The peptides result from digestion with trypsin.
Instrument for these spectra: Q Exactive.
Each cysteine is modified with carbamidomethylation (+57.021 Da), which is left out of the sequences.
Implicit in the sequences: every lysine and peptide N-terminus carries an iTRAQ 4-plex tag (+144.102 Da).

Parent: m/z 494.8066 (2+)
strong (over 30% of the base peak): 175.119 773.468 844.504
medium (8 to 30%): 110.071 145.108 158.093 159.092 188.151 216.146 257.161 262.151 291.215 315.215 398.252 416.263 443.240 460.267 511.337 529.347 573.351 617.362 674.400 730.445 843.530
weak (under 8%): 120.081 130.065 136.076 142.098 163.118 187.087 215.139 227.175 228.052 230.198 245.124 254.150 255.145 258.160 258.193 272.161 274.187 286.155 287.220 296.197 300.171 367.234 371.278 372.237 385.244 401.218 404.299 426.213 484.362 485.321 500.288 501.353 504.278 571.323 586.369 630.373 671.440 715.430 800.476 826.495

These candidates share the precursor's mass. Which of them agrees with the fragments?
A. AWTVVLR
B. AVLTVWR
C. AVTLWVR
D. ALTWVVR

C
The matched b and y ions number 3 for A, 7 for B, 11 for C and 5 for D.

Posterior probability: 99%
Ions assigned: intact tag 145.108 | y1-NH3 158.093 | immonium W 159.092 | y1 175.119 | a1 188.151 | internal-TL 215.139 | b1 216.146 | y2-NH3 257.161 | internal-WV-CO 258.160 | y2 274.187 | internal-WV 286.155 | a2 287.220 | internal-LW 300.171 | b2 315.215 | b3-H2O 398.252 | internal-TLW 401.218 | b3 416.263 | y3-NH3 443.240 | y3 460.267 | internal-VTLW 500.288 | a4 501.353 | b4-H2O 511.337 | b4 529.347 | y4 573.351 | y5 674.400 | b5 715.430 | y6 773.468